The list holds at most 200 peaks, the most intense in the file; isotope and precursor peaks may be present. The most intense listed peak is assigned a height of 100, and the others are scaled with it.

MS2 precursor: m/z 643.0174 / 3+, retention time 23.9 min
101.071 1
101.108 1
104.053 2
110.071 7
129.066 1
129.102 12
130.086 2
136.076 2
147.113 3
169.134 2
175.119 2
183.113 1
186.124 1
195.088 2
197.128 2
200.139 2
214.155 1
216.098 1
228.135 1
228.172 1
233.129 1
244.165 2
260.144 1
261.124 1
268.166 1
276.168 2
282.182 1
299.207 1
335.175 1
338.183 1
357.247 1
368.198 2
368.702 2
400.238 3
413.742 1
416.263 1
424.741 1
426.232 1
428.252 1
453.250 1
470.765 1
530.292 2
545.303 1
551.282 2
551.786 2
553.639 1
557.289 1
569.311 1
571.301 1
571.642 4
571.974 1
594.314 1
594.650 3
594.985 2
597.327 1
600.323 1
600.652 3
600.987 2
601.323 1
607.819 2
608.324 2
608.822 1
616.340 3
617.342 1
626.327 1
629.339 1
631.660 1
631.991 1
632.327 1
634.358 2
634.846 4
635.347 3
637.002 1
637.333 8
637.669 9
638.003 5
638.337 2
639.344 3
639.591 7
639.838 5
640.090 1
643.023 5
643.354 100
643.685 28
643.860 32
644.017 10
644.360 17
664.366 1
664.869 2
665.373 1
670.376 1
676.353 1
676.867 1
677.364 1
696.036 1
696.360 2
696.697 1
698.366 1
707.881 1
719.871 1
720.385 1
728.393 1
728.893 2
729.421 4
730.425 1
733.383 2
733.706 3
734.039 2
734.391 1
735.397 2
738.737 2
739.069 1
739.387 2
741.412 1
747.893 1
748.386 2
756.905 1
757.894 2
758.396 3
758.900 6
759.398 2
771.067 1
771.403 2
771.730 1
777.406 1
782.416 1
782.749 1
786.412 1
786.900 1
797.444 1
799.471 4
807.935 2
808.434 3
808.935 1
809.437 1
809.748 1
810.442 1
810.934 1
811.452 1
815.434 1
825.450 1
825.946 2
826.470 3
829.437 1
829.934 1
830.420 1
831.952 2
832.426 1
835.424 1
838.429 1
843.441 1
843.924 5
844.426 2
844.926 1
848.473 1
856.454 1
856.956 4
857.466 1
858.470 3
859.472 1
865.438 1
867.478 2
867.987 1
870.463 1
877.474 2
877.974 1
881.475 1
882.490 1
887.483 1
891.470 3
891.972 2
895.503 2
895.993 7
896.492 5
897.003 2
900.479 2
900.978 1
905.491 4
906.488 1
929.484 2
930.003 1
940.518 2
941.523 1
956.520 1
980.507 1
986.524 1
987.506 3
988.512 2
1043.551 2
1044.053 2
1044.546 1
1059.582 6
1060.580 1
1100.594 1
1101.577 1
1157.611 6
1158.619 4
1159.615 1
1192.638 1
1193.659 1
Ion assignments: immonium K (101.108), immonium M (104.053), immonium H (110.071), y(1)-H2O (129.102), y(1)-NH3 (130.086), y(1) (147.113), b(2) (195.088), y(2)-H2O (260.144), y(2)-NH3 (261.124), y(3) (335.175), b(7)(2+) (368.198), b(7)(2+)+i (368.702), b(8)(2+) (424.741), y(7)(2+) (426.232), b(10)-NH3(2+) (530.292), prec-H2O(3+) (637.002), prec-NH3(3+) (637.333), prec-NH3(3+)+i (637.669), prec-NH3(3+)+2i (638.003), prec-NH3(3+)+3i (638.337), b(12)-H2O(2+) (664.869), b(12)-H2O(2+)+i (665.373), y(6)-NH3 (720.385), b(7) (735.397), b(15)(2+) (825.450), b(15)(2+)+i (825.946), b(8) (848.473), y(15)-NH3(2+) (858.470), y(16)(2+) (895.503), y(8) (980.507), b(10)-NH3 (1059.582), b(10)-NH3+i (1060.580), y(10) (1192.638)
Possible sequences:
* HGIGRVDIVENRFVGMK | probable
Modified residues: none
Precursor mass error: +2.4 ppm
Cleavages seen: 9 of 16
Taxon: Akkermansia muciniphila
Neutral mass: 1926.030 Da
Probable second peptide in the scan: KGLEEIAELQR (2+), giving y(1) (175.119), b(2) (186.124), b(3) (299.207), y(3) (416.263), b(4) (428.252), y(4) (545.303), y(5) (616.340), b(6) (670.376), b(7) (741.412), b(8) (870.463), y(9) (1100.594)

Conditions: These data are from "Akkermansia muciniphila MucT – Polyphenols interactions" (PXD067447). Origin (species): Akkermansia muciniphila ATCC BAA-835. The sample: strain: MucT (ATCC BAA-835); material: cells; medium: basal medium; treatment: vehicle control; time: 12 h. Protein digestion was performed with trypsin. MS2 spectra: HCD, acquired on Orbitrap Exploris 480.